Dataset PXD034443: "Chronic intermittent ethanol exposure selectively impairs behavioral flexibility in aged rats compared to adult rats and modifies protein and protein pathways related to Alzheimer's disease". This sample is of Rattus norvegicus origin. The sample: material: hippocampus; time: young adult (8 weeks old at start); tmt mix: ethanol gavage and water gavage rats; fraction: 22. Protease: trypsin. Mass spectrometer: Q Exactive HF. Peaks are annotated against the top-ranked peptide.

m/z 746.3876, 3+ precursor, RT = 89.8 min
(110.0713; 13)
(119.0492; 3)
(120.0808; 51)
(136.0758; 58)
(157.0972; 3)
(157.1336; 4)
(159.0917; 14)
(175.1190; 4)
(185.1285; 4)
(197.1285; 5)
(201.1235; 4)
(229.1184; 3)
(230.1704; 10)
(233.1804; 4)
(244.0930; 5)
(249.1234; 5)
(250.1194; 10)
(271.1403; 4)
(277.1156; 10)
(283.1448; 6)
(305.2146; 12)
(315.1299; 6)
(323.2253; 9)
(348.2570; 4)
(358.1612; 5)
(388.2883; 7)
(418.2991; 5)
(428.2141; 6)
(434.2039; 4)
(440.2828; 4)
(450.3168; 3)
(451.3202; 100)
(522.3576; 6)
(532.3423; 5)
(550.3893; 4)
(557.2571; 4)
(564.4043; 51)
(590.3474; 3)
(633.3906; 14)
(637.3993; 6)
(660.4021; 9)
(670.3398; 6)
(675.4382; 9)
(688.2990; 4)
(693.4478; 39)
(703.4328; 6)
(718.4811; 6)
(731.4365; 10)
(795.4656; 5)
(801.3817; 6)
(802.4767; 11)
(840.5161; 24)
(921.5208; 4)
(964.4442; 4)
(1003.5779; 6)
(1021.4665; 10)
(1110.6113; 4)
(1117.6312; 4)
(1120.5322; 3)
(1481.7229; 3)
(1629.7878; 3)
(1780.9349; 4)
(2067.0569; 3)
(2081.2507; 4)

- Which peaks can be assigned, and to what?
    451.3202 y1+
  564.4043 y2+
  693.4478 y3+
  840.5161 y4+
  1003.5779 y5+
  1117.6312 y6+
  185.1285 b2+
  428.2141 b4+
  670.3398 b6+
  801.3817 b7+
  964.4442 b8+
  1021.4665 b9+
  1120.5322 b10+
  675.4382 y3-H2O+
  157.1336 a2+
  157.0972 internal-GV
  201.1235 internal-DL-CO
  229.1184 internal-DL
  244.0930 internal-QD
  271.1403 internal-GVN
  315.1299 internal-AQD
  358.1612 internal-DLE
  434.2039 internal-YGVN
  120.0808 imm(F)
  136.0758 imm(Y)
  305.2146 tag ion

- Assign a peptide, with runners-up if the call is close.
    IAQDLEMYGVNYFEIK(tmtpro) - 99%

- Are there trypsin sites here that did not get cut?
  Zero missed sites.

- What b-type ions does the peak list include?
  b2, b4, b6, b7, b8, b9 and b10.

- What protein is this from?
  Radixin (Rdx, Q5PQK5), residues 235 to 250.